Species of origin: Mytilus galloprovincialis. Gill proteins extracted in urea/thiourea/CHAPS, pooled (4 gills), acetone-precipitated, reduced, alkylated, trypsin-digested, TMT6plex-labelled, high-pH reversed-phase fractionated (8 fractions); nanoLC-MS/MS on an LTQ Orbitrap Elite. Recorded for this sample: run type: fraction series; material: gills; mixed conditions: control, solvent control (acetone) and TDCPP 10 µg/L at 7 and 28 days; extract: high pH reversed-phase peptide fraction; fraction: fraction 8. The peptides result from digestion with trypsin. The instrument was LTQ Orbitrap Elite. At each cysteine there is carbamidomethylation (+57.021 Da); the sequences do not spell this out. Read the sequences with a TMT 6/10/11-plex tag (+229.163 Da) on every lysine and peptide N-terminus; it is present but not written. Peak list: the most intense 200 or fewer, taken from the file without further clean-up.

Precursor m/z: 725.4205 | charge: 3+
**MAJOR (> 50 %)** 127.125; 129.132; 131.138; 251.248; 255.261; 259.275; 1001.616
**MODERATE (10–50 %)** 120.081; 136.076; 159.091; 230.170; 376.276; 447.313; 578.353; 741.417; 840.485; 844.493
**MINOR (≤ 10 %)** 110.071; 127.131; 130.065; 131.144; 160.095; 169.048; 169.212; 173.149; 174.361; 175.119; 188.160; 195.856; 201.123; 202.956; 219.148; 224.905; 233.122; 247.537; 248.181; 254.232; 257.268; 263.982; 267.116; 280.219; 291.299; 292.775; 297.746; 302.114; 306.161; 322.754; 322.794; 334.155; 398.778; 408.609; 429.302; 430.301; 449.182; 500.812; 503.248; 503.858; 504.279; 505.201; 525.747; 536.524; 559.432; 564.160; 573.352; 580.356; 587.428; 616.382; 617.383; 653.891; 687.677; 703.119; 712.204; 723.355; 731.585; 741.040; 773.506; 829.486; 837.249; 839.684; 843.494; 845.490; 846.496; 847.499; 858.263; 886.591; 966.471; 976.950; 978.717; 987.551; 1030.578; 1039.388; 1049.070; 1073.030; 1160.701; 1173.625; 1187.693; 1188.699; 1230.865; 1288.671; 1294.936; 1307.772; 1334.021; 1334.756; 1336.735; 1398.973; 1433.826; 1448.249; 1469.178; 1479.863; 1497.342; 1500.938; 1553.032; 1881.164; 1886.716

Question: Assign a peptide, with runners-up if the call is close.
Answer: KWLDWFVYMAK
Probability correct: 99%

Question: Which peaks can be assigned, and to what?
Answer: 120.081 = F immonium, 127.125 = reporter ion, 127.131 = reporter ion, 129.132 = reporter ion, 131.138 = reporter ion, 131.144 = reporter ion, 136.076 = Y immonium, 159.091 = W immonium, 160.095 = W immonium isotope, 230.170 = intact tag, 376.276 = y1+, 429.302 = y2-H2O+, 447.313 = y2+, 449.182 = int. DWF, 559.432 = a1+, 578.353 = y3+, 587.428 = b1+, 741.417 = y4+, 773.506 = b2+, 840.485 = y5+, 886.591 = b3+, 987.551 = y6+, 1001.616 = b4+, 1173.625 = y7+, 1187.693 = b5+, 1188.699 = b5+ isotope, 1288.671 = y8+, 1334.756 = b6+, 1433.826 = b7+

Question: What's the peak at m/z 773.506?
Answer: The signal at m/z 773.506 corresponds to b2+, namely the first 2 residues (KW), charge 1+.

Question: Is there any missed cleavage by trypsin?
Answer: 1 missed, following K1.